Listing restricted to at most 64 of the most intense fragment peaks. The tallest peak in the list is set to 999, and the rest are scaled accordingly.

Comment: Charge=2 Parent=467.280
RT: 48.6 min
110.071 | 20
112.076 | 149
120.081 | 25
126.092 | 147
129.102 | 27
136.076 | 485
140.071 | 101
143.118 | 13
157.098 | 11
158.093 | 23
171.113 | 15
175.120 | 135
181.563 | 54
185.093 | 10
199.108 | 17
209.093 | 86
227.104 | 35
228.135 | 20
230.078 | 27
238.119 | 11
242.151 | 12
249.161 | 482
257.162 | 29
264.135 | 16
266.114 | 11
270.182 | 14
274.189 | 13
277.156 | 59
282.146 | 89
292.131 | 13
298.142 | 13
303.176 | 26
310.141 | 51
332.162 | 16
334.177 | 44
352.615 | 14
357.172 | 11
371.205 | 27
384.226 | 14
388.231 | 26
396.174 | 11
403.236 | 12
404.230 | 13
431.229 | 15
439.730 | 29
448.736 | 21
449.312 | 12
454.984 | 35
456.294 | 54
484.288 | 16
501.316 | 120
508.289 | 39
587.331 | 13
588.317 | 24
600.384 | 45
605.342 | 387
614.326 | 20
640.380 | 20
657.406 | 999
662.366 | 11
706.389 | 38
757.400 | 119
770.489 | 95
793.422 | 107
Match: YIGVLNVR
Probability: 99%
Also possible: none
Mods: none | Molecular formula: C43H72N12O11 | Theoretical neutral mass: 932.5444 Da | Share of listed intensity explained: 59% | Cleavages seen: 7 of 7 | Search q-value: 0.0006 | From protein: Inositol hexakisphosphate kinase 1 (KCS1, Q12494) | Organism: Saccharomyces cerevisiae | Observed mass: 932.545 Da | Residues whose order the peaks leave open: none
Matched peaks:
ion	m/z
y1	175.120
y2	274.189
y3	388.231
y4	501.316
y5	600.384
y6	657.406
y7	770.489
b2	277.156
b3	334.177
y1-NH3	158.093
y2-NH3	257.162
y3-NH3	371.205
y4-NH3	484.288
y6-NH3	640.380
a2	249.161
internal-GV-CO	129.102
internal-IG-CO	143.118
internal-GV	157.098
internal-IG	171.113
internal-LN	228.135
internal-IGV	270.182
internal-GVLN	384.226
immonium Y	136.076

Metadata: The biological material was derived from Saccharomyces cerevisiae. Sample conditions: material: cells; medium: medium lacking leucine and uracil. The proteins underwent trypsin digestion. Setup: Orbitrap Eclipse, HCD.